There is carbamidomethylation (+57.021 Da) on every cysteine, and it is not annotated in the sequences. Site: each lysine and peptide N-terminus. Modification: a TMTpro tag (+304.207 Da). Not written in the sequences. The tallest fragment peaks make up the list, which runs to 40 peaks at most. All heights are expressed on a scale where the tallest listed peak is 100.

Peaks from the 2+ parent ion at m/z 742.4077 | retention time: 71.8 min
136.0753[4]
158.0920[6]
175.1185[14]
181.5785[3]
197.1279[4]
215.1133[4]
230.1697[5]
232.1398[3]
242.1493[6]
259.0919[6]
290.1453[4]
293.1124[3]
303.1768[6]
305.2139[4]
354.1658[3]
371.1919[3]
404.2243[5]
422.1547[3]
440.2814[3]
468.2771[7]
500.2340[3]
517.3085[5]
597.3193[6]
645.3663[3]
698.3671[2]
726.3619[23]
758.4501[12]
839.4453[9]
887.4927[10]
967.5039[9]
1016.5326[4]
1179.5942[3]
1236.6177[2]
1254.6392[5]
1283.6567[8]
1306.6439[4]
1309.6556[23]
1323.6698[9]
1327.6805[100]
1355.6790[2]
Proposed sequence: YEELQITAGR
Confidence: 0.99
Molecular formula: C59[13C]7H107N15[15N]2O21
Precursor mass error: +0.4 ppm
Intensity explained: 47%
Observed mass: 1482.801 Da
Order not shown by the fragments: none
Peaks accounted for: {"imm. Y": 136.0753, "y1-NH3": 158.0920, "y1": 175.1185, "y2-NH3": 215.1133, "y2": 232.1398, "int(LQ)": 242.1493, "int(EE)": 259.0919, "y3": 303.1768, "tag ion": 305.2139, "int(ELQ)": 371.1919, "y4": 404.2243, "a1": 440.2814, "b1": 468.2771, "int(EELQ)": 500.2340, "y5": 517.3085, "b2": 597.3193, "y6": 645.3663, "a3": 698.3671, "b3": 726.3619, "y7": 758.4501, "b4": 839.4453, "y8": 887.4927, "b5": 967.5039, "y9": 1016.5326}

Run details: The analysed material came from Mus musculus. Sample conditions: material: chondrocytes; extract: total protein (unenriched); fraction: 09. Peptides were produced with trypsin as the protease. The peptides were measured on Orbitrap Fusion Lumos.